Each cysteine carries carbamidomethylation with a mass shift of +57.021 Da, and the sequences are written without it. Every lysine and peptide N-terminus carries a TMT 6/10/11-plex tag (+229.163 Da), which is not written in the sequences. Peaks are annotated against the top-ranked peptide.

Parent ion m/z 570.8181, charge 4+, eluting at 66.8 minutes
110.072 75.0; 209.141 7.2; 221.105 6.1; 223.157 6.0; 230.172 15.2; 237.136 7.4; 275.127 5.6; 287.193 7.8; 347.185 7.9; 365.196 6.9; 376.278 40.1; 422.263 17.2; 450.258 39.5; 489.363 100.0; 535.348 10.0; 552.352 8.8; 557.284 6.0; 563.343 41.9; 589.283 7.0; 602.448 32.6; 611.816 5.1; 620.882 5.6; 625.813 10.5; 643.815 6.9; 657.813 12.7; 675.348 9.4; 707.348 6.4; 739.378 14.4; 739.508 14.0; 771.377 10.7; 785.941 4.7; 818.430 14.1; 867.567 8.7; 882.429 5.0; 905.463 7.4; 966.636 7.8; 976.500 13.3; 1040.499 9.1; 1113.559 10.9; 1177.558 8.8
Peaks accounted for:
ion	m/z
y1	376.278
y2	489.363
y3	602.448
y4	739.508
y5	867.567
y6	966.636
y7++	552.352
y8++	620.882
y12++	785.941
b1	287.193
b2	450.258
b3	563.343
b6	882.429
b8	1040.499
b9	1177.558
b9++	589.283
b10++	657.813
b11++	707.348
b12++	771.377
b6-CH4SO	818.430
b7-CH4SO	905.463
b8-CH4SO	976.500
b9-CH4SO	1113.559
a2	422.263
a3	535.348
HV-CO internal	209.141
HV internal	237.136
HH internal	275.127
HVQ internal	365.196
imm. H	110.072
whole tag	230.172
ID: GYLM[+15.9949]GDSAHHVQHILK
Chance of being right: 0.99
Mods: oxidation on M4
Molecular formula: C96[13C]8H164N26[15N]2O27S
Calculated mass: 2279.2251 Da
Precursor mass error: +8.0 ppm
Cleavages seen: 13 of 15
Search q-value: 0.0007
Organism: Desulfitobacterium hafniense
Measured neutral mass: 2279.243 Da

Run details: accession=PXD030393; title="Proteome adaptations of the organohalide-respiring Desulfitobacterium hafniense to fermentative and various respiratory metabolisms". This sample is of Desulfitobacterium hafniense DCB-2 origin. Enzyme used for proteolysis: trypsin. Data were collected with HCD fragmentation on Orbitrap Fusion Lumos.